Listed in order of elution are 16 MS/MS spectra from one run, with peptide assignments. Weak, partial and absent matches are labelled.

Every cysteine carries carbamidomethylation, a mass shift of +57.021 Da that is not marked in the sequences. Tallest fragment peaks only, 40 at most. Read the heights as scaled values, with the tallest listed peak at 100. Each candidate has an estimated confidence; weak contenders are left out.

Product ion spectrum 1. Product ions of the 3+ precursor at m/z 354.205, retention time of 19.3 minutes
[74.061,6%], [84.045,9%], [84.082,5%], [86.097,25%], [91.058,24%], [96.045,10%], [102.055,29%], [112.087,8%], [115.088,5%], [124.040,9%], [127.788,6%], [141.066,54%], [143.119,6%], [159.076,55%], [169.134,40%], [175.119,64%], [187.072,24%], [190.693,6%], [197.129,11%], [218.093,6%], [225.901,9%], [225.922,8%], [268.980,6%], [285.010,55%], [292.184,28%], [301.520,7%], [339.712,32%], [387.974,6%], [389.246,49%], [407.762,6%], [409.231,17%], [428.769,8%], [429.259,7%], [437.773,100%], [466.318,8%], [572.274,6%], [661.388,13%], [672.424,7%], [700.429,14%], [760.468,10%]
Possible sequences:
  GEPVLRPHR: 90%
Elemental formula: C46H77N17O12; Intensity explained: 67%
Annotation: Imm-E-H2O at 84.045, Imm-L/I at 86.097, Imm-E at 102.055, Imm-R-NH3 at 112.087, a2 at 159.076, int. PV-CO at 169.134, y1 at 175.119, b2 at 187.072, int. PV at 197.129, y7+++ at 292.184, y5++ at 339.712, y6++ at 389.246, y3 at 409.231, y7-NH3++ at 429.259, y7++ at 437.773, int. PVLR at 466.318, y5-NH3 at 661.388, int. PVLRPH at 700.429

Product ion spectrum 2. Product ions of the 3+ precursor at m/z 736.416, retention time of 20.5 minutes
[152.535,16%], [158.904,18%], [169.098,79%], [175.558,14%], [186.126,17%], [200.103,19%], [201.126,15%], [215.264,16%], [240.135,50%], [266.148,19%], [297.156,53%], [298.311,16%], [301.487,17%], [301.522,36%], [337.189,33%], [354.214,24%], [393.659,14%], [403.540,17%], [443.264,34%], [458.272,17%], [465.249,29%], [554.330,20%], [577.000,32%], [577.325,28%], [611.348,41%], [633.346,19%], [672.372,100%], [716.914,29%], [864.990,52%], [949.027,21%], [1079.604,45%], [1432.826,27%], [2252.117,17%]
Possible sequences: no confident match

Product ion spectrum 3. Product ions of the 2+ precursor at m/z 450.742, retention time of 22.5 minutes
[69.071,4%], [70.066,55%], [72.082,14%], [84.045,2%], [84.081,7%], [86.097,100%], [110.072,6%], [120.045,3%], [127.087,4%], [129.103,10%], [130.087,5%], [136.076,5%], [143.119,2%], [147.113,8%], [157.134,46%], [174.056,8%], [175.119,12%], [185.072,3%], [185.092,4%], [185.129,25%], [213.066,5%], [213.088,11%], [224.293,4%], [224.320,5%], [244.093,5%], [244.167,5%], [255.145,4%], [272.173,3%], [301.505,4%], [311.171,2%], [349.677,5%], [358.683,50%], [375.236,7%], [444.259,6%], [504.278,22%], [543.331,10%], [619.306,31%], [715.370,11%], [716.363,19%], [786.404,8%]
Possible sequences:
  LAPDETVR: 70%
Annotation: Imm-P at 70.066, Imm-V at 72.082, Imm-E-H2O at 84.045, Imm-L/I at 86.097, a2 at 157.134, y1 at 175.119, int. PD-CO at 185.092, b2 at 185.129, int. PD at 213.088, y6-H2O++ at 349.677, y6++ at 358.683, y3 at 375.236, y4 at 504.278, y5 at 619.306, y6 at 716.363

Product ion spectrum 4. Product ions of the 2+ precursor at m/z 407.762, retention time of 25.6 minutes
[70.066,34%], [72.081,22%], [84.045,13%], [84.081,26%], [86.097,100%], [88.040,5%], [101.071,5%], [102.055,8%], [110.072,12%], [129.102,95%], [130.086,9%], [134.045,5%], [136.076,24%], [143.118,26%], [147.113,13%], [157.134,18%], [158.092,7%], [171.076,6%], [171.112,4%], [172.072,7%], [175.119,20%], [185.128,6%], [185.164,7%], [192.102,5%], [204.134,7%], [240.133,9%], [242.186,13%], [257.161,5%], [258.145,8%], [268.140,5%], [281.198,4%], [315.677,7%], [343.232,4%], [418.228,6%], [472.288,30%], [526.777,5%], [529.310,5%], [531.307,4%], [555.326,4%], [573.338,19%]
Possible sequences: unassigned

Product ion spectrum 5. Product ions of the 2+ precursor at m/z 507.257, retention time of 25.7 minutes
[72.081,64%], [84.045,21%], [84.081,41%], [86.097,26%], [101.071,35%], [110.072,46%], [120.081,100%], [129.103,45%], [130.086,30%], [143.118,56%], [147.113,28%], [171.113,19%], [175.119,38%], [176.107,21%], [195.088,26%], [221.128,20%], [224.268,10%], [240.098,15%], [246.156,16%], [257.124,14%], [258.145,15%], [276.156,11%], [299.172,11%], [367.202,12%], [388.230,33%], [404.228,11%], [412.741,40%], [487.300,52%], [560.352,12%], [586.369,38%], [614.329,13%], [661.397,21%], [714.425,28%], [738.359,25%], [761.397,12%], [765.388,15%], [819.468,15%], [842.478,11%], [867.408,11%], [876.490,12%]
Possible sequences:
  FTFRGEEK: 50%
Annotation: Imm-E-H2O at 84.045, Imm-K-NH3 at 84.081, Imm-F at 120.081, y1-H2O at 129.103, y1-NH3 at 130.086, y1 at 147.113, a2 at 221.128, y2-H2O at 258.145, y2 at 276.156, b6 at 738.359, y6 at 765.388, b7 at 867.408

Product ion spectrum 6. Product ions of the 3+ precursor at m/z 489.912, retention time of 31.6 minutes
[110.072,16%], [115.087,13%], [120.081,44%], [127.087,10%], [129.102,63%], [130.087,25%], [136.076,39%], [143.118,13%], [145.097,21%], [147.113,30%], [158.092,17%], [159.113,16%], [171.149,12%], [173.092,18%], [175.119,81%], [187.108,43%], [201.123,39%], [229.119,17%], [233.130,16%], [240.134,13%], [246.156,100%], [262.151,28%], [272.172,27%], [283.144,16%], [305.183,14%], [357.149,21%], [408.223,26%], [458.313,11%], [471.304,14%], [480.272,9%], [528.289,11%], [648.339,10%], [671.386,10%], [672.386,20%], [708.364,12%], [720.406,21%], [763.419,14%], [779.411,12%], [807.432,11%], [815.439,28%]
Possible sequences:
  VEYFNPGGSVKDR: 25%
Annotation: Imm-F at 120.081, Imm-Y at 136.076, y1-NH3 at 158.092, y1 at 175.119, a2 at 201.123, b2 at 229.119, y8++ at 408.223, y8 at 815.439

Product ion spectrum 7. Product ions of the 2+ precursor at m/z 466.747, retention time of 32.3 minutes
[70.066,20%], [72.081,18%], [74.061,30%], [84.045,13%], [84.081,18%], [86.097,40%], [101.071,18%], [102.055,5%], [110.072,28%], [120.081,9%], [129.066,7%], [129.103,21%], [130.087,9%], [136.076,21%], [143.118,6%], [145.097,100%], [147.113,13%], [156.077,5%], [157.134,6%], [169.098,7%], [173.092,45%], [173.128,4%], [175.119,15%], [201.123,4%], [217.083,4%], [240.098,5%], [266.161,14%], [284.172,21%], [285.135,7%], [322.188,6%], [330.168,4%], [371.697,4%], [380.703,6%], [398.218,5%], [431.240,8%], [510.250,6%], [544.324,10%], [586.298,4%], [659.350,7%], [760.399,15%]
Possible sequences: unidentified

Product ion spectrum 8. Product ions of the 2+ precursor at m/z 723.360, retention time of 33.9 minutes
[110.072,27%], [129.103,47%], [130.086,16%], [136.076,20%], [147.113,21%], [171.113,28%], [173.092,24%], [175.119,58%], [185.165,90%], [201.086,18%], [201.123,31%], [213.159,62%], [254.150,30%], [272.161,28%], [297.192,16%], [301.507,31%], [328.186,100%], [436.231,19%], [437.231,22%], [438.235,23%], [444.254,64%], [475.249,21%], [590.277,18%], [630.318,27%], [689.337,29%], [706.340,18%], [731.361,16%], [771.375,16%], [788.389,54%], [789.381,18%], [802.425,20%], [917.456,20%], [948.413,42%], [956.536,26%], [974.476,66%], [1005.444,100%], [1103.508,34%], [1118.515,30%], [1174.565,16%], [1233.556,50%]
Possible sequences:
  LGTAEGDIVDEAGAK: 99%
Elemental formula: C60H100N16O25; Intensity explained: 30%
Annotation: y1-H2O at 129.103, y1-NH3 at 130.086, y1 at 147.113, b2 at 171.113, y2-NH3 at 201.123, b3-H2O at 254.150, b3 at 272.161, y5 at 475.249, y6 at 590.277, y7 at 689.337, y8 at 802.425, y9 at 917.456, y10 at 974.476, y11 at 1103.508, y12 at 1174.565
Probably co-isolated: VIDLGCGTGEPTAR, 2+, precursor 723.36. Ions: y1 at 175.119, b2 at 213.159, b3 at 328.186, y4 at 444.254, y6 at 630.318, y8 at 788.389, y9 at 948.413, y10 at 1005.444, y12 at 1233.556

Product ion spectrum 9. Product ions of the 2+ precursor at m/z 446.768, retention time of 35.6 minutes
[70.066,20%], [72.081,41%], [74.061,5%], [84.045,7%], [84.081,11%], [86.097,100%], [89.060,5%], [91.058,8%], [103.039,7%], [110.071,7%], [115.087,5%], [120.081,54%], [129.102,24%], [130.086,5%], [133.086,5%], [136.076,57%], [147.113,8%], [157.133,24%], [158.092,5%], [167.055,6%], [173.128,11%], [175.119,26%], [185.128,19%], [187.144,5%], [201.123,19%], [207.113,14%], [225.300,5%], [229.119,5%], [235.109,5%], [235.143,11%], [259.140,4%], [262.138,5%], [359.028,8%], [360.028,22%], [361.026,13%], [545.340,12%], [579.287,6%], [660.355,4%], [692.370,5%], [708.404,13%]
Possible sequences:
  LAYVGITR: 50%
Annotation: Imm-V at 72.081, Imm-T at 74.061, Imm-L/I at 86.097, Imm-Y at 136.076, a2 at 157.133, y1-NH3 at 158.092, y1 at 175.119, b2 at 185.128, int. AY-CO at 207.113, int. AY at 235.109, y2-NH3 at 259.140, y5 at 545.340, y6 at 708.404

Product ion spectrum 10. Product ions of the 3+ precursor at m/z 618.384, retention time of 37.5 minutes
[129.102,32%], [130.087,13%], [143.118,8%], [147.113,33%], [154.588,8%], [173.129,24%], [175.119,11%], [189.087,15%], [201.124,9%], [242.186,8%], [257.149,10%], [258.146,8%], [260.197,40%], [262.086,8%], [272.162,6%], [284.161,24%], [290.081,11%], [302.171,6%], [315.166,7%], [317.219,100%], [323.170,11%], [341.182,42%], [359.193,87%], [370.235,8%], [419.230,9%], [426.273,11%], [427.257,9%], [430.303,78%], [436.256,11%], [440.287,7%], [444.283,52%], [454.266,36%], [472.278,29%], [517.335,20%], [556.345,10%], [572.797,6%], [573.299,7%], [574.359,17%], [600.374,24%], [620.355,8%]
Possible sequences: no peptide assigned

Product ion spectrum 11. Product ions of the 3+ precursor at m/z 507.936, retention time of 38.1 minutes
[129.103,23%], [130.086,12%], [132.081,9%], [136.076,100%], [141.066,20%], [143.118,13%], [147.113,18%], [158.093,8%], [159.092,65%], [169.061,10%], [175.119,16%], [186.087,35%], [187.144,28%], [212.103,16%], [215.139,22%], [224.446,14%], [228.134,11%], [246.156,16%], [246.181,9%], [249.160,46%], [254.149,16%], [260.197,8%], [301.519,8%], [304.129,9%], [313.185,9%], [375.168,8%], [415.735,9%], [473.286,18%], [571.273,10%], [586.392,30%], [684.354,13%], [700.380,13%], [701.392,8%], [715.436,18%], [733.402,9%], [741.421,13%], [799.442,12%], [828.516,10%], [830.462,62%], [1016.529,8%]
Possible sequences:
  IYGTAWPSKEELK: 90%
Elemental formula: C71H108N16O21; Intensity explained: 49%
Annotation: y1-H2O at 129.103, y1-NH3 at 130.086, Imm-Y at 136.076, y1 at 147.113, Imm-W at 159.092, a2 at 249.160, y2 at 260.197, int. PSK at 313.185, y7++ at 415.735, int. PSKEE at 571.273, int. PSKEEL at 684.354, y6 at 733.402, y7 at 830.462

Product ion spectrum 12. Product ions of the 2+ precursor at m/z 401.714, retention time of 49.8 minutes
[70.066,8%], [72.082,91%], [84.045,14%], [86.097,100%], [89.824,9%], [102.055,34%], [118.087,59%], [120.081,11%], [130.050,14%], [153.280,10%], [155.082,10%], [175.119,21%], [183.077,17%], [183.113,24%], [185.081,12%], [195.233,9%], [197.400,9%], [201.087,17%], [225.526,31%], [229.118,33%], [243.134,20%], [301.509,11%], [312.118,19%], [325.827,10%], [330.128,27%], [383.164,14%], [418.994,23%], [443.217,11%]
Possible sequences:
  EAELLEV: 55%
Annotation: Imm-V at 72.082, Imm-E-H2O at 84.045, Imm-L/I at 86.097, a1 at 102.055, y1 at 118.087, b2-H2O at 183.077, b2 at 201.087, y2-H2O at 229.118, int. EL at 243.134, b3-H2O at 312.118, b3 at 330.128, b4 at 443.217

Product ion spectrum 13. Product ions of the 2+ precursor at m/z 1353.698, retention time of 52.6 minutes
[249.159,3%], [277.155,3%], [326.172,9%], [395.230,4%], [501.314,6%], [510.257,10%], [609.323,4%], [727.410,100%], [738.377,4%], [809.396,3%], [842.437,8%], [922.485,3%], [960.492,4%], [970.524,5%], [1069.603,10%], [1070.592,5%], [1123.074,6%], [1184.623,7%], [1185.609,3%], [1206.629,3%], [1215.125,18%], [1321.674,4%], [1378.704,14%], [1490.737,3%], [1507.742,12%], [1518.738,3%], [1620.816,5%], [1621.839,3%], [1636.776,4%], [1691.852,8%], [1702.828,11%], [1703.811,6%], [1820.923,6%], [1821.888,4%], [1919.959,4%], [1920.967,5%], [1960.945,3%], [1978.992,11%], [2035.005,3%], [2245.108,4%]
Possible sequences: unknown

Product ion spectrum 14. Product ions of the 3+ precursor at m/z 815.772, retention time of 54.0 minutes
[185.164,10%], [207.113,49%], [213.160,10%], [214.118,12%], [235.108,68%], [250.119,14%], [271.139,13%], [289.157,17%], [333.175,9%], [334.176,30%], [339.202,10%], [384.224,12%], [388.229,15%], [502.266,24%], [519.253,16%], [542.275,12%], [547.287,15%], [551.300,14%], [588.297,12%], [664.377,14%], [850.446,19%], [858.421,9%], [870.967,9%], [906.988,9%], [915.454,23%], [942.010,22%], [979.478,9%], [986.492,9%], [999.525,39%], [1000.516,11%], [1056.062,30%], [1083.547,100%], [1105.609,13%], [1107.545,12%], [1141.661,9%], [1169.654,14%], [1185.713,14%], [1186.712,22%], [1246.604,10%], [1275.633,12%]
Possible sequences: unknown

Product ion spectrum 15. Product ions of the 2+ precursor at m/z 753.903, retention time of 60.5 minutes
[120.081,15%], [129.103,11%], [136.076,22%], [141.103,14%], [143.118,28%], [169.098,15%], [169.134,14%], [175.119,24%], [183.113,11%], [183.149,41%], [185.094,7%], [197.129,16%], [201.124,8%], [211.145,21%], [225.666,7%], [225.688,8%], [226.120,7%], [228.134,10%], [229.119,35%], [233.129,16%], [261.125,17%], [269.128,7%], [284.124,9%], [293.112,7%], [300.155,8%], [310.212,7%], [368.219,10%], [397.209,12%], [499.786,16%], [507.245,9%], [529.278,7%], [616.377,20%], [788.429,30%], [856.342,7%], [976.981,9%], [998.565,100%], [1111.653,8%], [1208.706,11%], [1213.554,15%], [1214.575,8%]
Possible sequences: unknown

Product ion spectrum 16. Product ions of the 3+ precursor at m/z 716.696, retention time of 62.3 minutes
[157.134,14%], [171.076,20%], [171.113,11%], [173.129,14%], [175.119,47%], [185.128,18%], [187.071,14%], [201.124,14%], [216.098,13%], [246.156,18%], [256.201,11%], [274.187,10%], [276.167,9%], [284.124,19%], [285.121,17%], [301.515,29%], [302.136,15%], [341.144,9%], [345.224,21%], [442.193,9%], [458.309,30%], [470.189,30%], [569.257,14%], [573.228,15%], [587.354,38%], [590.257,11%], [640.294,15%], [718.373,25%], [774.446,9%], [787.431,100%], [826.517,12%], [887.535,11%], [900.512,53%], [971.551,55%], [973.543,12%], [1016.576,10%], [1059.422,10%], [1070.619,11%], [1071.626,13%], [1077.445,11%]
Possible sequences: unassigned

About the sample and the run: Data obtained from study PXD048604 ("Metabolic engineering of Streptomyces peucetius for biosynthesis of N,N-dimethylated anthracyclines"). Source organism: Streptomyces peucetius subsp. caesius. Protein cleavage by trypsin. Acquired on Q Exactive HF with HCD.